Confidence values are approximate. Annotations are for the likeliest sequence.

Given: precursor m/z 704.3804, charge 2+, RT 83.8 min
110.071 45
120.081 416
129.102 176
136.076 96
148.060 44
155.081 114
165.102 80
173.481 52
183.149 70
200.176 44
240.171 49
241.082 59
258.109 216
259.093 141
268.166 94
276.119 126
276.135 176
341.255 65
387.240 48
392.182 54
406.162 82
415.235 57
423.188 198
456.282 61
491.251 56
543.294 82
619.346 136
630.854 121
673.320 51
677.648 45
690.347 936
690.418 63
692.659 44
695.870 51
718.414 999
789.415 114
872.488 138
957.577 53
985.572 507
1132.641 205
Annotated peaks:
m/z 148.06: y1
m/z 276.12: y2
m/z 423.19: y3
m/z 690.35: y6
m/z 789.42: y7
m/z 341.26: b3
m/z 456.28: b4
m/z 619.35: b5
m/z 718.41: b6
m/z 872.49: b8
m/z 985.57: b9
m/z 1132.64: b10
m/z 630.85: b11^2+
m/z 258.11: y2-18
m/z 259.09: y2-17
m/z 406.16: y3-17
m/z 673.32: y6-17
m/z 200.18: a2
m/z 690.42: a6
m/z 957.58: a9
m/z 695.87: p-17^2+
m/z 155.08: internal PG
m/z 268.17: internal PGI
m/z 276.14: internal FQ
m/z 392.18: internal IDY
m/z 415.24: internal PGIF
m/z 491.25: internal VIDY
m/z 543.29: internal PGIFQ
m/z 120.08: imm. F
m/z 136.08: imm. Y
Peptide: KVIDYVPGIFQE
Certainty: confident
Modified residues: none | Elemental formula: C67H102N14O19 | Explained intensity: 89% | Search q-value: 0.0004 | Protein: Protein mono-ADP-ribosyltransferase TIPARP (TIPARP, Q7Z3E1) | Location: 180-191 | Organism: Homo sapiens | Measured neutral mass: 1406.746 Da

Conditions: Taxon: Homo sapiens. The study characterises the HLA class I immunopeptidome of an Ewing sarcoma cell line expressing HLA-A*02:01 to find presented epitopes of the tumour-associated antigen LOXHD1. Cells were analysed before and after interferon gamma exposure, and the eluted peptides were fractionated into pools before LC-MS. Sample conditions: run type: fraction series; strain: SK-N-MC expressing HLA-A*02:01; material: cells; health: Ewing sarcoma; treatment: interferon gamma; dose: 100 IU/mL; time: 24 h; extract: HLA class I peptides (bb7.2 immunoprecipitation); fraction: 7. The experiment did not involve protease digestion of the sample. Fragment spectra were generated by HCD and measured on Orbitrap Fusion.